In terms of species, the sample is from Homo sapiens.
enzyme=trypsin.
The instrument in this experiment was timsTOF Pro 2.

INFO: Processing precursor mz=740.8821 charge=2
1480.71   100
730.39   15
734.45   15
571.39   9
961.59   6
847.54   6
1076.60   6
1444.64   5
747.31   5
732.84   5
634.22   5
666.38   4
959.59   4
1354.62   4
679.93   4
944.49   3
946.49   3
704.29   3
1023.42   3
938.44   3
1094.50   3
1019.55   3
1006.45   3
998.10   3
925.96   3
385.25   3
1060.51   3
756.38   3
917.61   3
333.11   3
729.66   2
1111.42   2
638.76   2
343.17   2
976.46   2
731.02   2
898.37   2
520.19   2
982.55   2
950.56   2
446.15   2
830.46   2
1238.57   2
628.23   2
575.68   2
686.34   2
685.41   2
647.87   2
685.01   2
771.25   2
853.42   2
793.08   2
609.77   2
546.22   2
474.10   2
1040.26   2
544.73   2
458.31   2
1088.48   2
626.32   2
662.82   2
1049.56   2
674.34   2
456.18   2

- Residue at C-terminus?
  It is arginine (R).

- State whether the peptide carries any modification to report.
  No modification to report.

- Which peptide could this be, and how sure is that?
  TSSEDNLYLAVLR
P(correct): 99%

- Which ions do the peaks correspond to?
  y4 458.31 | y5 +L 571.39 | y6 +Y 734.45 | y7 +L 847.54 | y8 +N 961.59 | y9 +D 1076.60 | b5 520.19 | b7 +NL 747.31 | b10 +YLA 1094.50 | b9-NH3 1006.45

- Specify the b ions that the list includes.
  b5, b7 and b10.